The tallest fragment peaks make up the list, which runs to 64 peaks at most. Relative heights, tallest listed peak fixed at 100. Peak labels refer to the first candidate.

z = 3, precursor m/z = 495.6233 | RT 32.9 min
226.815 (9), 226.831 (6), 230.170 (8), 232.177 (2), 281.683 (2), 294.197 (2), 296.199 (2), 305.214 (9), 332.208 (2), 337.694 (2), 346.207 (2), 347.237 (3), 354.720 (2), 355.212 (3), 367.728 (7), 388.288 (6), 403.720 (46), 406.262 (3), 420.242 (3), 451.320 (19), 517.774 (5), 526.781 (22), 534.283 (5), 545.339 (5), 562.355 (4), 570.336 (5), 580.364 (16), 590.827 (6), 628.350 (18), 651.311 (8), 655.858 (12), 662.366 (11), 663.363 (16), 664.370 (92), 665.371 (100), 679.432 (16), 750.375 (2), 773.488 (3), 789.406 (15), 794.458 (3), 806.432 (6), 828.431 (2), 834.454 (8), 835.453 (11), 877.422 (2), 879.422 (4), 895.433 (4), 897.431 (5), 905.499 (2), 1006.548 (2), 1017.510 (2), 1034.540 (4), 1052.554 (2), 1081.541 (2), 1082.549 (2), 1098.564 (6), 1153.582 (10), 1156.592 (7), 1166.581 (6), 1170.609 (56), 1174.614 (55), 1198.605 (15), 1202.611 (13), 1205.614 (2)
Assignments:
281.683 → b2²⁺
305.214 → cleaved tag
337.694 → b3-NH3²⁺
346.207 → b3²⁺
403.720 → b4²⁺
406.262 → b1
451.320 → y1
517.774 → b6²⁺
545.339 → b2-NH3
562.355 → y2-H2O
580.364 → y2
679.432 → y3
789.406 → b4-NH3
794.458 → y4
806.432 → b4
905.499 → b5
1006.548 → a6
1017.510 → b6-NH3
1034.540 → b6
Proposed peptide: (+304.21)-TREDVEK(+304.21)
Assignment confidence: secure
Chemical formula: C51[13C]14H111N13[15N]4O21; Mass error: -0.7 ppm; Explained intensity: 22%; Backbone bonds with an ion: 6 of 6; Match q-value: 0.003; Observed mass: 1483.848 Da; Order taken from the database: none

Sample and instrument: enzyme=trypsin. For these measurements the instrument was Orbitrap Fusion Lumos.